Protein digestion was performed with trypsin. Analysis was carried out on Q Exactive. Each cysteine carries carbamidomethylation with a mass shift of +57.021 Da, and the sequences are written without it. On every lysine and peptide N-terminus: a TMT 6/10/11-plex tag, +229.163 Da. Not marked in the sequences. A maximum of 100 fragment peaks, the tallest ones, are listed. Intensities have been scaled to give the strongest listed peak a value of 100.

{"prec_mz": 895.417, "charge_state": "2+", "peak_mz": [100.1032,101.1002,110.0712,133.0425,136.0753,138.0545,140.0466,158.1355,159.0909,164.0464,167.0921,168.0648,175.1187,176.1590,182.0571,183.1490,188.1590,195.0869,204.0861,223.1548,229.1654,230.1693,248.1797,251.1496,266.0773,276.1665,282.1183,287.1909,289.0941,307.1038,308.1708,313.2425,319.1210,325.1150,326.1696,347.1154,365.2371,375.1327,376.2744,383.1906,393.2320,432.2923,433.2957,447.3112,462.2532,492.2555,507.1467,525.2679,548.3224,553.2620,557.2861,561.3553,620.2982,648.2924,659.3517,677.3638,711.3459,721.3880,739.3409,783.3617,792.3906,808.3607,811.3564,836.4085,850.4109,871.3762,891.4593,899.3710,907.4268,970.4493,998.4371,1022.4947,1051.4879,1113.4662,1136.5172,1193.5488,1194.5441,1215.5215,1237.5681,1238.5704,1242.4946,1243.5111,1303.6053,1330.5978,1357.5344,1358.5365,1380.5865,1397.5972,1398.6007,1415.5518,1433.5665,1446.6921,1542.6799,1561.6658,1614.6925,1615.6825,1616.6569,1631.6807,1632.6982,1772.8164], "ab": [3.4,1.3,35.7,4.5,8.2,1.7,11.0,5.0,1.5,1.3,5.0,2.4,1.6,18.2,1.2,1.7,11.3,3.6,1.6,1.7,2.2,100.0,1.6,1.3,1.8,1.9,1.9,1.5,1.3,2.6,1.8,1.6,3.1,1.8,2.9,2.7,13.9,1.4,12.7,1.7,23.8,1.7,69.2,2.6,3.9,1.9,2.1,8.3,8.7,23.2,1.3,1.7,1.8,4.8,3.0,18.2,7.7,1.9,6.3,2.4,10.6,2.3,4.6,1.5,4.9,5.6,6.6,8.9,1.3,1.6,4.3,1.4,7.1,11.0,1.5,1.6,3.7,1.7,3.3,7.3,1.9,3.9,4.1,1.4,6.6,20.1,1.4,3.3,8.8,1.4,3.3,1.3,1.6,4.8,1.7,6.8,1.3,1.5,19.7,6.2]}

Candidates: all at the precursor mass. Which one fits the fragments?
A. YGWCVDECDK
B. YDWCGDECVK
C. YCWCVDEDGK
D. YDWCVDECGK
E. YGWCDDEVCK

C. Number of matched b and y ions: 3 for A, 3 for B, 16 for C, 5 for D and 3 for E.

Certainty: almost certain, 99%
Fragment annotation:
  376.27 y_1
  433.30 y_2
  548.32 y_3
  677.36 y_4
  792.39 y_5
  891.46 y_6
  1051.49 y_7
  1237.57 y_8
  1397.60 y_9
  393.23 b_1
  553.26 b_2
  739.34 b_3
  899.37 b_4
  998.44 b_5
  1113.47 b_6
  1357.53 b_8
  659.35 y_4-18
  365.24 a_1
  525.27 a_2
  711.35 a_3
  871.38 a_4
  970.45 a_5
  319.12 int CW-28
  347.12 int CW
  375.13 int CVD
  507.15 int CWC
  133.04 imm(C(cam))
  136.08 imm(Y)
  159.09 imm(W)
  230.17 whole tag